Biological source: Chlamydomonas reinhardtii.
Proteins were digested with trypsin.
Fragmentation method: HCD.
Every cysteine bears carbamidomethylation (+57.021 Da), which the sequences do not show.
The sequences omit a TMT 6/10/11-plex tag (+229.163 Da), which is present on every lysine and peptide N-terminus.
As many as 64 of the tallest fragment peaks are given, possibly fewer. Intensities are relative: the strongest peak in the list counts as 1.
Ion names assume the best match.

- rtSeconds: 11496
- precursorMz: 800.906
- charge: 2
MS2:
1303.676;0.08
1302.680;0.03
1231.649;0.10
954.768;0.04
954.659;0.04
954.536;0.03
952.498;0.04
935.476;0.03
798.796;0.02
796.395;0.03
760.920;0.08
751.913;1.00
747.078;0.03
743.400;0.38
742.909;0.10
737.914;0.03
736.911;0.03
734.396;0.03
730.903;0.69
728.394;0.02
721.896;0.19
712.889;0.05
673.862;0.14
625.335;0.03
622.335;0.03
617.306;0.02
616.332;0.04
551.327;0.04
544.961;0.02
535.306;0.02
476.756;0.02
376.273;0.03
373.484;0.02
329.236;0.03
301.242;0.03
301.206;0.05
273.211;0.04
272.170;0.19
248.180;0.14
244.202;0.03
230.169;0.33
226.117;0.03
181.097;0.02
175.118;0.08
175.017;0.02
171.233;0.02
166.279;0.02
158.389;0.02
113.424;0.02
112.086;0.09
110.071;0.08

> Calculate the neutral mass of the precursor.
1599.797 Da, from (m/z − 1.00728) × 2.

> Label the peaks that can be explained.
  112.086 R-NH3 immonium
  175.118 y1
  230.169 whole tag
  272.170 y2
  273.211 a1
  301.206 b1
  476.756 b7^2+
  535.306 b3
  551.327 y5-H3PO4
  616.332 b10-H3PO4^2+
  622.335 b4
  751.913 precursor-H3PO4^2+
  796.395 b6
  935.476 b7-NH3
  952.498 b7
  1231.649 b10-H3PO4

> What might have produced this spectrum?
ASFSSSRPLS[Phospho]PR
ID confidence: secure, 99%